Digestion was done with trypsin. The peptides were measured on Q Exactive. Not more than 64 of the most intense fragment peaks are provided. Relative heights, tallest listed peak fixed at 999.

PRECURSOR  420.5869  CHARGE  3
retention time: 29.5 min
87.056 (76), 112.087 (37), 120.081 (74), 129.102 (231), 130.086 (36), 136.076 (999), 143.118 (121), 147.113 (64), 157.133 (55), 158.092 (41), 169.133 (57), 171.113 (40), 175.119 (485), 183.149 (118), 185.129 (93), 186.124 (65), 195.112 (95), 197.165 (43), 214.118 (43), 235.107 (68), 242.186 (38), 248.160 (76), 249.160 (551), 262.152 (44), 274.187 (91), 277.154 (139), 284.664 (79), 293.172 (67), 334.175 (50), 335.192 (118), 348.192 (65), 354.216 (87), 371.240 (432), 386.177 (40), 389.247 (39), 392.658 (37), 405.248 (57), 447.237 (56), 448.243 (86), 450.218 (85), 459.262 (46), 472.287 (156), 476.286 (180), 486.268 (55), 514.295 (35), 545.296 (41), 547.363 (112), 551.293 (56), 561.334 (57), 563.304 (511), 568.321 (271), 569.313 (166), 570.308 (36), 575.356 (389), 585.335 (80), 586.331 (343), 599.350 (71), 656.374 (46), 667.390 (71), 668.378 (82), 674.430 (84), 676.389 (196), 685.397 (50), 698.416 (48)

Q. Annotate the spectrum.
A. imm. N (87.056), imm. R-NH3 (112.087), imm. Y (136.076), int(AV-CO) (143.118), y1-NH3 (158.092), int(AV) (171.113), y1 (175.119), y3(2+) (186.124), int(VN) (214.118), int(YA) (235.107), b2 (242.186), y2 (274.187), y5-H2O(2+) (284.664), int(YAV) (334.175), int(LYA) (348.192), y3-NH3 (354.216), y3 (371.240), b3 (405.248), b4-NH3 (459.262), y4 (472.287), b4 (476.286), a5 (547.363), y5-H2O (568.321), b5 (575.356), y5 (586.331), y6-H2O (667.390), y6-NH3 (668.378), b6 (674.430), y6 (685.397)

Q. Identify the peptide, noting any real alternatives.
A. {"KLYAVVNTPVR": "almost certain"}
Further peaks fit a co-eluting peptide: YLLDSTK [z=2] - y1 (147.113), y2 (248.160), b2 (277.154), y3 (335.192), y4 (450.218), y5 (563.304), y6 (676.389)